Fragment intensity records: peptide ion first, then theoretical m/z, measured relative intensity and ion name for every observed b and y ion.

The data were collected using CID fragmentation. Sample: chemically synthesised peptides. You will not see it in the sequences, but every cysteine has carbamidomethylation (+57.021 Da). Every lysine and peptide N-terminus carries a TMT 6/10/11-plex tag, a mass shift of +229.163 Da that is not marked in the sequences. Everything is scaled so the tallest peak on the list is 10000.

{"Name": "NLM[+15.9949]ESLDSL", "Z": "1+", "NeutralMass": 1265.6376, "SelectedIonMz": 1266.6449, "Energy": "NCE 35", "msms": [[457.297,600,"b2"],[604.333,600,"b3"],[733.375,1300,"b4"],[820.407,1500,"b5"],[923.439,100,"y8"],[933.491,1899,"b6"],[1048.518,10000,"b7"],[1135.550,3701,"b8"]]}

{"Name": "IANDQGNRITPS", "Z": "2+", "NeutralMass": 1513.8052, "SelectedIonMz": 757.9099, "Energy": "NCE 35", "msms": [[304.150,141,"y3"],[343.254,1127,"b1"],[344.193,282,"y6++"],[414.291,704,"b2"],[528.334,704,"b3"],[549.796,2253,"b8++"],[551.268,282,"y10++"],[573.336,141,"y5"],[606.338,986,"b9++"],[643.361,10000,"b4"],[656.862,2253,"b10++"],[687.378,282,"y6"],[705.389,1127,"b11++"],[744.400,282,"y7"],[771.420,563,"b5"],[828.441,423,"b6"],[872.458,4929,"y8"],[942.484,423,"b7"],[987.485,423,"y9"],[1101.528,563,"y10"],[1172.565,1691,"y11"],[1312.717,282,"b10"]]}

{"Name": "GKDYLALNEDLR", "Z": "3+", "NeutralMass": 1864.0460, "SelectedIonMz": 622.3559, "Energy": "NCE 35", "msms": [[288.203,2000,"y2"],[380.242,1400,"b3++"],[461.774,200,"b4++"],[518.316,400,"b5++"],[553.834,500,"b6++"],[610.376,300,"b7++"],[611.309,200,"y10++"],[667.398,200,"b8++"],[731.919,400,"b9++"],[759.400,200,"y6"],[789.938,10000,"y11++"],[830.437,100,"y7"],[845.974,200,"b11++"],[1106.584,400,"y9"]]}